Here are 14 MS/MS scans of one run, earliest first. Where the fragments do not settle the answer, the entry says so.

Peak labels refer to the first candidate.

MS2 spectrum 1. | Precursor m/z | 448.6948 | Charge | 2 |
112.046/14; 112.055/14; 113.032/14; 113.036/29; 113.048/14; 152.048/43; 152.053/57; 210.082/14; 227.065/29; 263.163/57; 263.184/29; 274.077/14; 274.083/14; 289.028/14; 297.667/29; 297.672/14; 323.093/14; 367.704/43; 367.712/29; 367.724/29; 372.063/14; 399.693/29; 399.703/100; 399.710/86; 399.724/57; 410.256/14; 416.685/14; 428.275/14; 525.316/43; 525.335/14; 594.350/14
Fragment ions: none made
Potential peptides: no reliable match
Observed mass: 895.375 Da

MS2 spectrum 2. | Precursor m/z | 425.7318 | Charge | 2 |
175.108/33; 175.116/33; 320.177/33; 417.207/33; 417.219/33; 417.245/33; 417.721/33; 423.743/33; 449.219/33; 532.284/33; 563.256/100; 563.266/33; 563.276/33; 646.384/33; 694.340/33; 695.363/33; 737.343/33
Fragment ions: none made
Potential peptides: no peptide assigned
Observed mass: 849.449 Da

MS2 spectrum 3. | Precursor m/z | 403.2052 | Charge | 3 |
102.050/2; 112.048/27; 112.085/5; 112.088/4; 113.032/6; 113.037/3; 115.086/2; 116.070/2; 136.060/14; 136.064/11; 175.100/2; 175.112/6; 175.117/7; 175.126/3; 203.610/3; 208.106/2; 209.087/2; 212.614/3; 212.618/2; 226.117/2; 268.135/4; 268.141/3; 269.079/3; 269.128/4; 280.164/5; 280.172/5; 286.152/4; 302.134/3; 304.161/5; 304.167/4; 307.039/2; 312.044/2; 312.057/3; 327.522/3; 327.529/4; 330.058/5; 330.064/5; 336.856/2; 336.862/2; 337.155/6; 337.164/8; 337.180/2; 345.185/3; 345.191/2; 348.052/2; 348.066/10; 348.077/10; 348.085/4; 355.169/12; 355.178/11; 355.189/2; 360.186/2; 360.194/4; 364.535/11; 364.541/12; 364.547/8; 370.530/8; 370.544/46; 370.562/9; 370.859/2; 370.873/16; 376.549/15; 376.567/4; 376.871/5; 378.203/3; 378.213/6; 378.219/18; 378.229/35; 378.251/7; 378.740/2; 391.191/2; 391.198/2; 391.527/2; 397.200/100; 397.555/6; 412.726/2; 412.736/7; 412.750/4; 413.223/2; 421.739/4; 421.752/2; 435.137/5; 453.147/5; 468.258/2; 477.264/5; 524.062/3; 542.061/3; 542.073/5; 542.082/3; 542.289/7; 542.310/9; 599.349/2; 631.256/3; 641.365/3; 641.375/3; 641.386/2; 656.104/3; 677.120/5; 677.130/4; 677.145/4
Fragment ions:
p-18^3+: 397.20
p-98^3+: 370.54
y6^2+: 378.23
b3-98: 355.17
y4-17: 542.31
y1: 175.12
y7-98^2+: 412.74
y4^2+: 280.17
b3: 453.15
y2: 304.16
b3-18: 435.14
b2-17: 269.13
b2: 286.15
immonium R-17: 112.09
b2-18: 268.14
y5-17: 641.38
b5-18: 631.26
y8^3+: 360.19
b8-98^2+: 468.26
Potential peptides:
1. ERS(ph)PVRVER (0.50)
Observed mass: 1206.594 Da

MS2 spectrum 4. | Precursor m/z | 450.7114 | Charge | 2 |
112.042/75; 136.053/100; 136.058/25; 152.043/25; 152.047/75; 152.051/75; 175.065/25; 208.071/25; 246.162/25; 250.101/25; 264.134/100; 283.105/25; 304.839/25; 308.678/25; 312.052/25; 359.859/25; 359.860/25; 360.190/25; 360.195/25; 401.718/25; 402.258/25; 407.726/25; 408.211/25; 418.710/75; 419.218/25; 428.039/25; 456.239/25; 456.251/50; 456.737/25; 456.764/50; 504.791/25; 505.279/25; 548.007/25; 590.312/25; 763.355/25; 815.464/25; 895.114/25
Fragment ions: none made
Potential peptides: no confident match
Observed mass: 899.408 Da

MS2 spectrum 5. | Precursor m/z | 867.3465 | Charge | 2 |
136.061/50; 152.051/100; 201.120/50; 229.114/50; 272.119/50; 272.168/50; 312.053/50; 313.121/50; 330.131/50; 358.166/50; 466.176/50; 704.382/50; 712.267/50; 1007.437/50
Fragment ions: none made
Potential peptides: unassigned
Observed mass: 1732.678 Da

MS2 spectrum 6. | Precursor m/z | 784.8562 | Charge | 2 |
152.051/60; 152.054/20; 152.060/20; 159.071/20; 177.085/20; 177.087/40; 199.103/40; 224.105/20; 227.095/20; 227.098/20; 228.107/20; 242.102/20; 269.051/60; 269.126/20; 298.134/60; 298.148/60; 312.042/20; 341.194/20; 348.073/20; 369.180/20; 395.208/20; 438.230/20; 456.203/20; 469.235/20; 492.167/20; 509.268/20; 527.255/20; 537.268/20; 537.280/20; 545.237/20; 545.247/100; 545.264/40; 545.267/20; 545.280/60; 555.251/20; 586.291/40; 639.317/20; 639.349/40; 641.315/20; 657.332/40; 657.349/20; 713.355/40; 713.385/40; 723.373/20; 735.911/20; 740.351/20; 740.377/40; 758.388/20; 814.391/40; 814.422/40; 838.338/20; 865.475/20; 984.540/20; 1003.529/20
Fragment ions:
y2: 177.09
y6: 545.26
b7-98: 586.29
b8-98: 657.33
y8: 713.36
y9: 814.39
y6-18: 527.26
b9-18: 838.34
Potential peptides:
1. STATS(ph)GVATPAPEAASA (0.40)
2. STAT(ph)SGVATPAPEAASA (0.25)
3. ST(ph)ATSGVATPAPEAASA (0.10)
4. S(ph)TATSGVATPAPEAASA (0.05)
Same sequence; the site is what is uncertain.
Observed mass: 1567.698 Da

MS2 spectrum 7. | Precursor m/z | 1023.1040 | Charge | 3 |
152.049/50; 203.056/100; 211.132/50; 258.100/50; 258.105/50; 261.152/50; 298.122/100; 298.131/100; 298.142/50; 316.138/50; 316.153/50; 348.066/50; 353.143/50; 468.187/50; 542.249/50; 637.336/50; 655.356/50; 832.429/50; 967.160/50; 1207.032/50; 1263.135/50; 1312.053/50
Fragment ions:
y3: 261.15
b3-18: 298.14
b3: 316.15
b5: 542.25
b6-18: 637.34
y8: 832.43
y25^2+: 1312.05
Potential peptides:
1. DSLEPLPAS(ph)DDEEGGEEGAQEQEADKGGK (0.60)
Observed mass: 3066.290 Da

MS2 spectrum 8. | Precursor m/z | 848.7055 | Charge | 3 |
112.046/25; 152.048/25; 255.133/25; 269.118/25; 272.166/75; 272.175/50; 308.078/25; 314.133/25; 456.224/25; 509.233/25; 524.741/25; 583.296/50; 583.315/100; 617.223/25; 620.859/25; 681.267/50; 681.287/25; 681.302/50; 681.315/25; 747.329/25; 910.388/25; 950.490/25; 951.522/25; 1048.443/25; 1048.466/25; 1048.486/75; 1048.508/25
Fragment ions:
y2: 272.18
y6-98: 583.30
y6: 681.27
y13^2+: 681.30
y10^2+: 524.74
b8: 747.33
b9: 910.39
y10-98: 950.49
y10: 1048.47
Potential peptides:
1. EGSLSGTDYSEGPESPGNVGANS(ph)PR (0.90)
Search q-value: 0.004 | Observed mass: 2543.095 Da

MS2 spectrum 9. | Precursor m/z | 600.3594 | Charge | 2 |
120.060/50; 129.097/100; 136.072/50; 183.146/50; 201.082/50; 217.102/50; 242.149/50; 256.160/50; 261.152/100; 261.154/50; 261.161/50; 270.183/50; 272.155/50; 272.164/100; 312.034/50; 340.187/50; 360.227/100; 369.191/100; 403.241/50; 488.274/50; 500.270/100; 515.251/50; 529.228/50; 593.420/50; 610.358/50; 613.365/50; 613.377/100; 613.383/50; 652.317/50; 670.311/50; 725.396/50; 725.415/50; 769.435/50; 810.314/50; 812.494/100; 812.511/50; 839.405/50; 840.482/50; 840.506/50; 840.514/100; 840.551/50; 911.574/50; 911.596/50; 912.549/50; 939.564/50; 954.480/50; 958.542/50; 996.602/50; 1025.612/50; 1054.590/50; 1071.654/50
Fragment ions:
y4: 360.23
a8: 812.49
y3: 261.15
y6: 488.27
b5: 613.37
b8: 840.48
b9: 939.56
b10: 996.60
y11-18: 1025.61
Potential peptides:
1. RLTELVGAVGGK (0.45)
Observed mass: 1198.704 Da

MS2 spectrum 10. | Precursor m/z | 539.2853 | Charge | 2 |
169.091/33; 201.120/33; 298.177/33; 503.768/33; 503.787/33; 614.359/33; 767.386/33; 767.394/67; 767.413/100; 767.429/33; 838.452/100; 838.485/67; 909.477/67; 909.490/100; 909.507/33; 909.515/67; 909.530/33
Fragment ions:
y7: 767.39
y9: 909.48
y10^2+: 503.77
Potential peptides:
1. APAASLADSFK (0.80)
Observed mass: 1076.556 Da

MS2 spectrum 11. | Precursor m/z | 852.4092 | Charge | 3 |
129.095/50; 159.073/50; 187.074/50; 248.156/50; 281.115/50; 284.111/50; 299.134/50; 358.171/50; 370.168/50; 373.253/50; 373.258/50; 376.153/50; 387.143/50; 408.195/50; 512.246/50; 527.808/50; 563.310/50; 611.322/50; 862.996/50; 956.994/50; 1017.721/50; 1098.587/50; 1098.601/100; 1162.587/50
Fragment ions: none made
Potential peptides: unassigned
Observed mass: 2554.206 Da

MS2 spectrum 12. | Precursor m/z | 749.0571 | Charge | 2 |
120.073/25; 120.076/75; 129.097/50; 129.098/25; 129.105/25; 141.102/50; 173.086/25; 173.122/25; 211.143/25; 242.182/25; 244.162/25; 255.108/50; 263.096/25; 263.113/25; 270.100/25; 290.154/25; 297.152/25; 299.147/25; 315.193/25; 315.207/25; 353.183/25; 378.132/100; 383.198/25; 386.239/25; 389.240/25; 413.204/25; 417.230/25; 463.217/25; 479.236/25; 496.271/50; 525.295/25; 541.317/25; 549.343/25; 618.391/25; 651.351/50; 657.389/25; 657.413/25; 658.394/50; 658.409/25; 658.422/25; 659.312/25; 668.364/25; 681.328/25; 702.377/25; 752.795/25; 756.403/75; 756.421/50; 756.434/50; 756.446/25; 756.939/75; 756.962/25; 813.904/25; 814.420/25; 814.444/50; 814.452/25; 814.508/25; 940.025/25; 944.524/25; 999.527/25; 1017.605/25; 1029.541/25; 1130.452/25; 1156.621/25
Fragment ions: none made
Potential peptides: no confident match
Observed mass: 1496.100 Da

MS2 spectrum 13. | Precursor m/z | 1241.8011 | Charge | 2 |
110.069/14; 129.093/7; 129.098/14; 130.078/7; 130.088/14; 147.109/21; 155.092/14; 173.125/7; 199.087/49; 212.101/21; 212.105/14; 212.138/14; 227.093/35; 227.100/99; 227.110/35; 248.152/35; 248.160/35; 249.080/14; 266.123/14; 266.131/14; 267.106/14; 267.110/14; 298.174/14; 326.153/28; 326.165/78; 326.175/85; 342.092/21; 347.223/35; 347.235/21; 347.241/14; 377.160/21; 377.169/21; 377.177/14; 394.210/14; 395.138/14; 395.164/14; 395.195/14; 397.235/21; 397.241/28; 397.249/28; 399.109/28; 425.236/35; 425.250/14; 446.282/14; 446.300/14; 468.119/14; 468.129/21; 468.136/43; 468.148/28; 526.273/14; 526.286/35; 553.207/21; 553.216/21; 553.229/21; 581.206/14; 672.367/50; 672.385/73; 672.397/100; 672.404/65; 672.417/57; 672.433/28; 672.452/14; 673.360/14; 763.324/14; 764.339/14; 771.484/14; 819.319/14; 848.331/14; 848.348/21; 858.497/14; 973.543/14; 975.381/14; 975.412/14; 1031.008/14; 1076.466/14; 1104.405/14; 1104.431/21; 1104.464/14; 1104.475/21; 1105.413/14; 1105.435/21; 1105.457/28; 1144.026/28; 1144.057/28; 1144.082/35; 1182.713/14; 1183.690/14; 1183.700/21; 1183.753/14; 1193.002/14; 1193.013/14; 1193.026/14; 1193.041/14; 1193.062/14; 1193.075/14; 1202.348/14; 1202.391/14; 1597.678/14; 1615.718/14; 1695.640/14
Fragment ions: none made
Potential peptides: none found
Observed mass: 2481.588 Da

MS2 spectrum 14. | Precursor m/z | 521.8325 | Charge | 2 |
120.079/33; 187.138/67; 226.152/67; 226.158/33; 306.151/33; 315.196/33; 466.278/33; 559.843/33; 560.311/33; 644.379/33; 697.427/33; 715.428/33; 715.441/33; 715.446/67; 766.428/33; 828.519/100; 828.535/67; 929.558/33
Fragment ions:
y8: 828.52
y7-18: 697.43
y7: 715.44
y9: 929.56
Potential peptides:
1. ITLSSLIAPK (0.90)
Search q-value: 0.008 | Observed mass: 1041.650 Da

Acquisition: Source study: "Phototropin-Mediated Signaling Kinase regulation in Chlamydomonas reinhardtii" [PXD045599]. Sampled organism(s): Chlamydomonas reinhardtii. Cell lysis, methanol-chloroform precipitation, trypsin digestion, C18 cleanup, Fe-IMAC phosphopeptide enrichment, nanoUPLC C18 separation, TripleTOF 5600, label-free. Peptides were produced with trypsin as the protease. Instrument of acquisition: TripleTOF 5600.